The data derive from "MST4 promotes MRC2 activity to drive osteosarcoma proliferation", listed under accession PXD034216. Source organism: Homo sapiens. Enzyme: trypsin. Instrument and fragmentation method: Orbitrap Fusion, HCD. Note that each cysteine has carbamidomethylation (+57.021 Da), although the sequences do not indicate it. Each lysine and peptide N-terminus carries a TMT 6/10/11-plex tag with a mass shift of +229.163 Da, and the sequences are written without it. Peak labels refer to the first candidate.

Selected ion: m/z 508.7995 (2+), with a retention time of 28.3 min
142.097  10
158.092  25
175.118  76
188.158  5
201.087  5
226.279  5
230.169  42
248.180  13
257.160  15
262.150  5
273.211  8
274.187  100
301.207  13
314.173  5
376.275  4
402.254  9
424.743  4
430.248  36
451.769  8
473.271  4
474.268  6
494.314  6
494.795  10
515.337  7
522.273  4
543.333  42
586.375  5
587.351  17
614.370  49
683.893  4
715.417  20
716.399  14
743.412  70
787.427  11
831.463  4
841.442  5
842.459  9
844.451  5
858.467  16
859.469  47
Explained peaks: 175.12 y1 | 274.19 y2 | 474.27 y4 | 587.35 y5 | 716.40 y6 | 301.21 b1 | 430.25 b2 | 543.33 b3 | 614.37 b4 | 743.41 b5 | 158.09 y1-NH3 | 257.16 y2-NH3 | 273.21 a1 | 402.25 a2 | 515.34 a3 | 586.38 a4 | 715.42 a5 | 201.09 int AE | 314.17 int ELA | 230.17 whole tag
Candidate: AELAEVR
Match probability: 99%
Runners-up: none
Calculated mass: 1015.5865 Da
Bonds covered: 6 of 6
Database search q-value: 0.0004
Residues the ladder does not order: none